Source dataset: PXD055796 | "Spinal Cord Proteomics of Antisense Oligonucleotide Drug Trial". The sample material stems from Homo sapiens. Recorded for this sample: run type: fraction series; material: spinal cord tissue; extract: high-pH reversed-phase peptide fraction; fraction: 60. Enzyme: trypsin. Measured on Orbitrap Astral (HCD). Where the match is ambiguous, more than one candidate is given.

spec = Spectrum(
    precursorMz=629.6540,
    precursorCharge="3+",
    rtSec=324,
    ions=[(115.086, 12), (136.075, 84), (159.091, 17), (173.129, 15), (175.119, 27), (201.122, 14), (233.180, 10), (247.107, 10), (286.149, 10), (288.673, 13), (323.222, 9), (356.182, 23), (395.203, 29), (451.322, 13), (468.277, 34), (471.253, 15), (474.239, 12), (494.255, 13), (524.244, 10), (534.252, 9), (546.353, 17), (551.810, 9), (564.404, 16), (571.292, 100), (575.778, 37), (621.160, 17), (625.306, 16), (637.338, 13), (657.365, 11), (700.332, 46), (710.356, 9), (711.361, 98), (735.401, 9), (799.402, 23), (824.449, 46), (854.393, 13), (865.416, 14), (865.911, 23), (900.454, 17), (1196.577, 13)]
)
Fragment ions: 175.119 (y(1)), 474.239 (y(4)), 571.292 (y(5)), 286.149 (y(5)^2), 700.332 (y(6)), 799.402 (y(7)), 900.454 (y(8)), 710.356 (y(12)^2), 468.277 (b(1)), 711.361 (b(3)), 824.449 (b(4)), 173.129 (int(TV-CO)), 201.122 (int(TV)), 136.075 (imm(Y))
Candidates:
1. (tmtpro)-YQDLYTVEPNNAR, confident
Elemental formula: C77[13C]7H128N20[15N]2O27
Theoretical neutral mass: 1885.9495 Da
Precursor error: -4.9 ppm
Share of listed intensity explained: 58%
Bonds covered: 9 of 12
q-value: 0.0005
Source protein: Voltage-dependent calcium channel subunit alpha-2/delta-1 (CACNA2D1, P54289)
Location: 64-76
Organism: Homo sapiens
Neutral mass: 1885.940 Da
Stretches of unproven order: Q2-D3, N10-A12